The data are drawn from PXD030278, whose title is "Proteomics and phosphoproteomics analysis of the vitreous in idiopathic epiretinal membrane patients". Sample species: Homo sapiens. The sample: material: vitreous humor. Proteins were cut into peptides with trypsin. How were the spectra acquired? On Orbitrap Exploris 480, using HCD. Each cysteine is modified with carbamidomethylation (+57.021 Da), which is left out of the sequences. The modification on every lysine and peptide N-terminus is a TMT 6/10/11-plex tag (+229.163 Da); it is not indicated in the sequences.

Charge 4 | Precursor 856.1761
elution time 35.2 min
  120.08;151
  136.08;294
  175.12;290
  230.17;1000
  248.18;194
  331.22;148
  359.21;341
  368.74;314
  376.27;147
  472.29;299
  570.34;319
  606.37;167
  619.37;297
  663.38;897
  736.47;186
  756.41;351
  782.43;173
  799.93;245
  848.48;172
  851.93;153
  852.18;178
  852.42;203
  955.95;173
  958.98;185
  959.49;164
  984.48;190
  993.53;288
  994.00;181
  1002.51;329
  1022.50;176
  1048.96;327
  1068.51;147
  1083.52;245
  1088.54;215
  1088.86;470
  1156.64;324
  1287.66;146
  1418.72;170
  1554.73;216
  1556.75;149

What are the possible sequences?
ELFYKADGESCSASMMYQEGKFR
Conf.: very strong
Lower-ranked matches: nothing close

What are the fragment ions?
120.08 (F immonium) | 136.08 (Y immonium) | 175.12 (y1) | 230.17 (cleaved tag) | 331.22 (a1) | 359.21 (b1) | 368.74 (y4++) | 472.29 (b2) | 570.34 (b5++) | 619.37 (b3) | 663.38 (b7++) | 736.47 (y4) | 756.41 (b9++) | 782.43 (b4) | 799.93 (b10++) | 848.48 (y5-NH3) | 851.93 (parent-NH3++++) | 852.18 (parent-NH3++++ isotope) | 852.42 (parent-NH3++++ 2nd isotope) | 955.95 (y14++) | 958.98 (b13++) | 994.00 (b14-NH3++) | 1002.51 (b14++) | 1048.96 (y16++) | 1156.64 (y7) | 1287.66 (y8) | 1418.72 (y9)

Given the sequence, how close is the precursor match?
A theoretical m/z of 856.1763 puts the error at -0.2 ppm.

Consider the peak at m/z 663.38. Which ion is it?
The signal at m/z 663.38 corresponds to b7++, namely the first 7 residues (ELFYKAD), charge 2+.